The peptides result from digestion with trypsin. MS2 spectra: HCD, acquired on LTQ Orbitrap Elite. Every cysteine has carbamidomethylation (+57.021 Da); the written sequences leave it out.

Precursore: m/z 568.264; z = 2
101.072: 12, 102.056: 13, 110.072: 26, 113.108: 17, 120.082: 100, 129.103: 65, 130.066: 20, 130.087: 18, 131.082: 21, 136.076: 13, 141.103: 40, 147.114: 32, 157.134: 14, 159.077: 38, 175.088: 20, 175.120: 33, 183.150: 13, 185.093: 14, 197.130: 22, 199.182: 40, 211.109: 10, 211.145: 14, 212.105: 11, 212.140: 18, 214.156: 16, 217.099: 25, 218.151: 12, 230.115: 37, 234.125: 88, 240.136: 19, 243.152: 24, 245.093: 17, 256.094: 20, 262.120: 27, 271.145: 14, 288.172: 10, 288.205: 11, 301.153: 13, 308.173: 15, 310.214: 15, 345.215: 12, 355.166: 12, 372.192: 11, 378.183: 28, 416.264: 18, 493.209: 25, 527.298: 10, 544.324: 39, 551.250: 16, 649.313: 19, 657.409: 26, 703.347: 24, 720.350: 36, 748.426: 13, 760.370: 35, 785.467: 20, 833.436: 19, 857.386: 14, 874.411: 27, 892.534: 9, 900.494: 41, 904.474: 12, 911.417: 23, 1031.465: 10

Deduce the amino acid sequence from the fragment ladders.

The precursor appears at m/z 568.264 with charge 2+; its neutral mass is 1134.513 Da.

y series, read from the C-terminus, beginning at water plus a proton (19.018):
y1 147.114: +128.096 = K
y2 218.151: +71.037 = A
y3 378.183: +160.032 = C(+57.02)
y4 493.209: +115.026 = D
y6 703.347: +210.138 = a gap (could be L/I + P, in either order)
y7 760.370: +57.023 = G
y8 874.411: +114.041 = N
MH+ - last y ion: 261.11 = a gap (could be F + N, in either order)

Combined: (261.11 Da)NG(210.138 Da)DCAK. These steps give only the mass of each gap.

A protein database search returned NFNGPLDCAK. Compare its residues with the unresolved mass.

The gap of 261.11 is NF, calculated 261.111.
The gap of 210.138 is PL, calculated 210.137.
Whole peptide: calculated 1134.513 Da, measured 1134.513.

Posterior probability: 0.99
Assignments: 120.082 F immonium; 129.103 y1-H2O; 130.087 y1-NH3; 147.114 y1; 218.151 y2; 234.125 a2; 245.093 b2-NH3; 262.120 b2; 378.183 y3; 493.209 y4; 703.347 y6; 760.370 y7; 857.386 y8-NH3; 874.411 y8